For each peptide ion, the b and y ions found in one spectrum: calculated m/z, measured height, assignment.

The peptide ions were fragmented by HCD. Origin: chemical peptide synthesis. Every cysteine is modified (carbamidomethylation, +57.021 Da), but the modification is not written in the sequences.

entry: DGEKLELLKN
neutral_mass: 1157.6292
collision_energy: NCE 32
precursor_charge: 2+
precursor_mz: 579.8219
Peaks
1026.583 <3%> [b9]; 986.588 <1%> [y8]; 898.488 <65%> [b8]
857.545 <9%> [y7]; 785.404 <66%> [b7]; 729.451 <17%> [y6]
672.320 <37%> [b6]; 616.366 <14%> [y5]; 543.277 <32%> [b5]
522.308 <36%> [y9++]; 513.795 <14%> [b9++]; 493.798 <3%> [y8++]
487.324 <11%> [y4]; 430.193 <15%> [b4]; 429.276 <14%> [y7++]
393.206 <1%> [b7++]; 374.240 <18%> [y3]; 336.664 <1%> [b6++]
302.098 <12%> [b3]; 261.156 <100%> [y2]; 173.056 <9%> [b2]
133.061 <41%> [y1]
//

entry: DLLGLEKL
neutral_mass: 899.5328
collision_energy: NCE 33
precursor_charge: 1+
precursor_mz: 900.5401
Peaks
785.513 <7%> [y7]; 769.445 <2%> [b7]; 672.429 <15%> [y6]
641.350 <10%> [b6]; 559.345 <30%> [y5]; 512.308 <22%> [b5]
502.324 <9%> [y4]; 399.224 <100%> [b4]; 389.239 <27%> [y3]
342.202 <26%> [b3]; 260.197 <50%> [y2]; 229.118 <39%> [b2]
132.102 <1%> [y1]
//

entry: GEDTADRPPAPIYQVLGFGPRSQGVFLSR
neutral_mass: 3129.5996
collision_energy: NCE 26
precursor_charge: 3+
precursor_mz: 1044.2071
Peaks
1478.751 <13%> [b28++]; 1193.655 <100%> [y22++]; 1145.129 <9%> [y21++]
1119.569 <11%> [b21++]; 1061.084 <15%> [y19++]; 1010.454 <23%> [b10]
893.484 <10%> [y8]; 805.894 <12%> [b15++]; 756.360 <19%> [b14++]
745.311 <95%> [b7]; 610.799 <10%> [b12++]; 602.333 <9%> [y11++]
474.183 <10%> [b5]; 403.146 <12%> [b4]; 175.119 <44%> [y1]
//

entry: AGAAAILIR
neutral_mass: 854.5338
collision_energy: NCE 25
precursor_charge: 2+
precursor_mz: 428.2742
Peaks
784.504 <14%> [y8]; 727.482 <15%> [y7]; 681.429 <1%> [b8]
656.445 <59%> [y6]; 585.408 <100%> [y5]; 568.345 <2%> [b7]
514.371 <71%> [y4]; 455.261 <6%> [b6]; 401.287 <52%> [y3]
392.756 <1%> [y8++]; 364.245 <4%> [y7++]; 342.177 <23%> [b5]
328.726 <6%> [y6++]; 293.208 <3%> [y5++]; 288.203 <16%> [y2]
271.140 <37%> [b4]; 257.689 <3%> [y4++]; 200.103 <72%> [b3]
175.119 <11%> [y1]; 129.066 <29%> [b2]
//

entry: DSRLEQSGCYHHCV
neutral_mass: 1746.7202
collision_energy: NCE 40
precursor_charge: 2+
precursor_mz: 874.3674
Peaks
1333.559 <62%> [b11]; 1196.500 <71%> [b10]; 1033.437 <68%> [b9]
873.406 <41%> [b8]; 735.813 <31%> [b12++]; 667.283 <25%> [b11++]
601.294 <38%> [b5]; 552.235 <24%> [y4]; 415.176 <100%> [y3]
359.167 <42%> [b3]; 278.117 <89%> [y2]
//

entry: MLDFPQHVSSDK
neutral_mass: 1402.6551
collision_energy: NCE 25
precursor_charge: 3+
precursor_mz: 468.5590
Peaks
1159.538 <1%> [y10]; 1044.511 <1%> [y9]; 897.442 <29%> [y8]
800.390 <5%> [y7]; 732.339 <1%> [b6]; 672.331 <13%> [y6]
636.815 <72%> [y11++]; 580.273 <100%> [y10++]; 571.769 <7%> [b10++]
535.272 <8%> [y5]; 528.253 <1%> [b9++]; 522.759 <54%> [y9++]
507.227 <2%> [b4]; 449.225 <98%> [y8++]; 436.204 <11%> [y4]
435.202 <1%> [b7++]; 400.698 <2%> [y7++]; 360.159 <9%> [b3]
349.172 <2%> [y3]; 336.669 <3%> [y6++]; 262.140 <1%> [y2]
245.132 <21%> [b2]; 147.113 <16%> [y1]
//

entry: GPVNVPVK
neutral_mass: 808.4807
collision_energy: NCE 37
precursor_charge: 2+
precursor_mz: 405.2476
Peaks
752.466 <1%> [y7]; 655.414 <11%> [y6]; 564.314 <1%> [b6]
556.345 <9%> [y5]; 467.261 <2%> [b5]; 442.302 <9%> [y4]
376.737 <3%> [y7++]; 368.193 <3%> [b4]; 343.234 <100%> [y3]
254.150 <5%> [b3]; 246.181 <12%> [y2]; 155.081 <52%> [b2]
147.113 <31%> [y1]
//

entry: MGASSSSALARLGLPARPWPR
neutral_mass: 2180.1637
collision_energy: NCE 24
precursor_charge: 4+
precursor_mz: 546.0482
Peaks
684.048 <100%> [y20+++]; 665.041 <37%> [y19+++]; 641.362 <40%> [y18+++]
612.352 <19%> [y17+++]; 583.341 <12%> [y16+++]; 581.846 <4%> [y10++]
554.330 <4%> [y15+++]; 388.233 <9%> [y10+++]; 347.138 <2%> [b4]
272.172 <10%> [y2]; 260.106 <8%> [b3]; 189.069 <13%> [b2]
175.119 <1%> [y1]
//